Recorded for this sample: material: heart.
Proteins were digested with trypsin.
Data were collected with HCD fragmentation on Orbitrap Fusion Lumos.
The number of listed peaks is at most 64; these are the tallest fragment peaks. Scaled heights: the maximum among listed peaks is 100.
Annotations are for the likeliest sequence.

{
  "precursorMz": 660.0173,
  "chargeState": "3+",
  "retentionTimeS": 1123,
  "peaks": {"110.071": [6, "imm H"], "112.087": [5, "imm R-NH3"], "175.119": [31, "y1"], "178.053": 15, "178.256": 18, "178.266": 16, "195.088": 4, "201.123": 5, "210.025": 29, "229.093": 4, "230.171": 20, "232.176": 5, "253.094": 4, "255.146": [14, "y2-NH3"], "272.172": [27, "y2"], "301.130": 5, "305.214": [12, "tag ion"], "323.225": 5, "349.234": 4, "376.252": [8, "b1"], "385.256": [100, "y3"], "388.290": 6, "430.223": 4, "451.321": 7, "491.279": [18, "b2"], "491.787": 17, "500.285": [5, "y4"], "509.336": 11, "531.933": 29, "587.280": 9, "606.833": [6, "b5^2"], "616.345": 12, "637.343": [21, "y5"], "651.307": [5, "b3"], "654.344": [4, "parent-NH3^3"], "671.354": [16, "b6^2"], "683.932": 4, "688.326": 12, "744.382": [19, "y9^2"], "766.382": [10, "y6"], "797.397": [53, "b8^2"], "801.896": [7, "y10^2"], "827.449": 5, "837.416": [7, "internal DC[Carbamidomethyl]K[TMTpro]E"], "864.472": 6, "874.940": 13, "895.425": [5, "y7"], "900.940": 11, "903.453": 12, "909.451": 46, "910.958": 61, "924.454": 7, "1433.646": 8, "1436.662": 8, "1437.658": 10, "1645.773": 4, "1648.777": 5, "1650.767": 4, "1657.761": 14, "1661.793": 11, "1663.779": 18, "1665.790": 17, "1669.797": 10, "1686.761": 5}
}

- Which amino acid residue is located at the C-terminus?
  R, arginine.

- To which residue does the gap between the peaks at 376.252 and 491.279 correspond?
  The spacing of 115.027 matches aspartate (D), whose residue mass is 115.027.

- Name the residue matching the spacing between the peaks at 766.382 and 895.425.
  The spacing of 129.043 matches glutamate (E), whose residue mass is 129.043.

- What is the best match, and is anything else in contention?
  [TMTpro]-ADC[Carbamidomethyl]K[TMTpro]EEHDIPR
Reliability: confident

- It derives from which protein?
  Inorganic pyrophosphatase 2, mitochondrial (Ppa2, Q91VM9), residues 65 to 75.

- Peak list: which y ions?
  y1, y2, y3, y4, y5, y6, y7, y9 and y10.

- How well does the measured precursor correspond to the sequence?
  m/z calculated: 660.0151. Resulting error: +3.3 ppm.